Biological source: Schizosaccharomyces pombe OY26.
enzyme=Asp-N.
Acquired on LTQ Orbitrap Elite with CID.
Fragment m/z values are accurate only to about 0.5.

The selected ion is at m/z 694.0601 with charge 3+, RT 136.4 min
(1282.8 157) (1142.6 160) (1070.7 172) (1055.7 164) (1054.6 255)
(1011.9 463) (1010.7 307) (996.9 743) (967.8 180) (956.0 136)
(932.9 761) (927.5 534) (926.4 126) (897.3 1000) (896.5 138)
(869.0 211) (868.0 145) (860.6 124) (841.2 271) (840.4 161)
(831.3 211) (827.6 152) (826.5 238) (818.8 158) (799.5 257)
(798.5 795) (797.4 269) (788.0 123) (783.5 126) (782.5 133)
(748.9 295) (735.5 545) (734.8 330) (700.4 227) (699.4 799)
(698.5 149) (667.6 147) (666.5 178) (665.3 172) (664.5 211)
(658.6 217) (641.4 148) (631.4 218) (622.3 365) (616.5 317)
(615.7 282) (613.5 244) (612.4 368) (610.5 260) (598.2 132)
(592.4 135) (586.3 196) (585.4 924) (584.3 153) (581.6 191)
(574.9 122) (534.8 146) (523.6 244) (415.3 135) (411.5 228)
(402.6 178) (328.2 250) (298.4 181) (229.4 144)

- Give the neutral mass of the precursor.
  A neutral mass of 2079.158 Da follows from (m/z − 1.00728) × 3.

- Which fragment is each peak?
  y6+ (612.4); y7+ (699.4); y8+ (798.5); y9+ (926.4); y11+ (1070.7); b3+ (328.2); b4+ (415.3); b6+ (585.4); b7+ (698.5); b8+ (826.5); b10+ (1010.7); b11++ (534.8); b13+ (1282.8); b15++ (734.8); b18++ (896.5); b6+ 13C (586.3); y7+ 13C (700.4); y8+ 13C (799.5); b8+ 13C (827.6)

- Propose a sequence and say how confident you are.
  DLVSGIIQALGSQVSPLLAQA
Assignment confidence: near certain

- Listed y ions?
  y6, y7, y8, y9 and y11.

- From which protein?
  Importin subunit beta-2 (kap104, O14089), residues 666 to 686.

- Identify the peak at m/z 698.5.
  m/z 698.5 is identified as b7+, representing the first 7 residues (DLVSGII), charge 1+.